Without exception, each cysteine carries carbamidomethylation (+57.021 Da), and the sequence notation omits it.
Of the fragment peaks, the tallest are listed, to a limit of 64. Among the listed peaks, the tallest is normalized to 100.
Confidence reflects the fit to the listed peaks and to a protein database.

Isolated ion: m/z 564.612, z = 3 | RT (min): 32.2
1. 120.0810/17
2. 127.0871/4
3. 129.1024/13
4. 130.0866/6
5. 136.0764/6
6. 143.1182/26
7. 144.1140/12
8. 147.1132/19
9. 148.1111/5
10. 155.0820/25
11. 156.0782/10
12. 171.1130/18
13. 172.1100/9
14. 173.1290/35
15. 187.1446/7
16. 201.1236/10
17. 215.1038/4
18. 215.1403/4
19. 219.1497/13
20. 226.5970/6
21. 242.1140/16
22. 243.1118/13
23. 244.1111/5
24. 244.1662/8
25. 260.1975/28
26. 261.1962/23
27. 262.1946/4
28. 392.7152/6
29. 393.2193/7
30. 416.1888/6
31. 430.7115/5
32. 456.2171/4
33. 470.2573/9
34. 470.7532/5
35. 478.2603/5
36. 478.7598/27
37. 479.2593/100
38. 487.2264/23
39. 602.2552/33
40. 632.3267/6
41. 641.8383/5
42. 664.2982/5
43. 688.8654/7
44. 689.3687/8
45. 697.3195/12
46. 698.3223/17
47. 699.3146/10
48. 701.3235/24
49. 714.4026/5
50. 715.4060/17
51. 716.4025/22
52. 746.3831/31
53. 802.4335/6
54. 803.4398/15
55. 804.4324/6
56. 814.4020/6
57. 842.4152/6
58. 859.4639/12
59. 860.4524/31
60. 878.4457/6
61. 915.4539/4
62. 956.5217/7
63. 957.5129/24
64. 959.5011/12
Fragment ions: y4 at 416.1888 | y5 +A at 487.2264 | y6 +D at 602.2552 | y7 +V at 701.3235 | y8 +I at 814.4020 | y9 +T at 915.4539 | b6 at 664.2982 | b8-18(2+) at 430.7115 | immonium Y at 136.0764
Interpretation: EKGGYEITIVDASN[-17.0265]GR
Probability correct: 0.35
Neutral mass: 1690.814 Da

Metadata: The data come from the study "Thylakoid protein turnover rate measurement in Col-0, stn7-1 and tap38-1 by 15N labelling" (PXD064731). Organism(s): Arabidopsis thaliana. Sample conditions: strain: Col-0; genotype: wild type; treatment: 15N metabolic labelling. Protein digestion was performed with trypsin. Spectra from Orbitrap Exploris 240, fragmentation method HCD.